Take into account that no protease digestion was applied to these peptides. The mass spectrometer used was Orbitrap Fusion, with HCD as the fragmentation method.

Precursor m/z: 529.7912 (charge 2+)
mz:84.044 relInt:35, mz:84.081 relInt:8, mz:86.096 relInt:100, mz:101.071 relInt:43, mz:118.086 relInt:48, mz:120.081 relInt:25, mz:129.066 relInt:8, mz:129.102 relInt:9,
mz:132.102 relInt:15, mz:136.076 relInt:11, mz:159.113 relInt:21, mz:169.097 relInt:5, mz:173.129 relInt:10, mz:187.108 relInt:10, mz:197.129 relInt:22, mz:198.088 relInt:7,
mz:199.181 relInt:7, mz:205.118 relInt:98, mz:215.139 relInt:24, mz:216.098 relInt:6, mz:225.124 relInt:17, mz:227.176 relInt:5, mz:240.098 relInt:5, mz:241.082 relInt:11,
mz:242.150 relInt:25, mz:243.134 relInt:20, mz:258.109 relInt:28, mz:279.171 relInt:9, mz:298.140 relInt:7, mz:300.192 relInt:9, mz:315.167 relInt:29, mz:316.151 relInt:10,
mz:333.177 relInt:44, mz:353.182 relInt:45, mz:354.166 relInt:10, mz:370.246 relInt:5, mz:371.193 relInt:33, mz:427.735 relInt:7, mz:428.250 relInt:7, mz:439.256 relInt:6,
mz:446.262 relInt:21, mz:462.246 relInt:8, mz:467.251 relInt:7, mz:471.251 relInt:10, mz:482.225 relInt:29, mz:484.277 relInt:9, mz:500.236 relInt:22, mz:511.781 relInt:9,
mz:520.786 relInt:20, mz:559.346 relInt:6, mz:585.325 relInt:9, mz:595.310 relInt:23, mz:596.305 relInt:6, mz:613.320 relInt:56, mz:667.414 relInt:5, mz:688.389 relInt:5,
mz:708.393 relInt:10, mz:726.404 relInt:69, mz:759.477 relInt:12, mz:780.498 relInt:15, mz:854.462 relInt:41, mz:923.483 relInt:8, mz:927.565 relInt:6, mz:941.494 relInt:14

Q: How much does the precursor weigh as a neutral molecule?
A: Taking the proton mass 1.00728 off the m/z and then multiplying by 2 gives 1057.568 Da.

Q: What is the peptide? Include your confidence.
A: ELQELIQSV (99%)

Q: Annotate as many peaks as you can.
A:
* 118.09 = y1+
* 205.12 = y2+
* 333.18 = y3+
* 446.26 = y4+
* 559.35 = y5+
* 688.39 = y6+
* 243.13 = b2+
* 371.19 = b3+
* 500.24 = b4+
* 613.32 = b5+
* 726.40 = b6+
* 854.46 = b7+
* 941.49 = b8+
* 187.11 = y2-H2O+
* 315.17 = y3-H2O+
* 316.15 = y3-NH3+
* 428.25 = y4-H2O+
* 225.12 = b2-H2O+
* 353.18 = b3-H2O+
* 354.17 = b3-NH3+
* 482.23 = b4-H2O+
* 595.31 = b5-H2O+
* 708.39 = b6-H2O+
* 923.48 = b8-H2O+
* 215.14 = a2+
* 585.33 = a5+
* 520.79 = p-H2O++
* 198.09 = internal QS-H2O
* 199.18 = internal LI-CO
* 216.10 = internal QS
* 227.18 = internal LI
* 240.10 = internal QE-H2O
* 242.15 = internal LQ
* 258.11 = internal QE
* 484.28 = internal LQEL
* 84.04 = imm E-H2O
* 86.10 = imm L/I
* 101.07 = imm Q

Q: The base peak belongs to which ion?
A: The peak at m/z 86.096 belongs to imm L/I, i.e. the immonium ion of leucine or isoleucine.

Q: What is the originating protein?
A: Laminin subunit beta-2 (LAMB2, P55268), residues 1511 to 1519.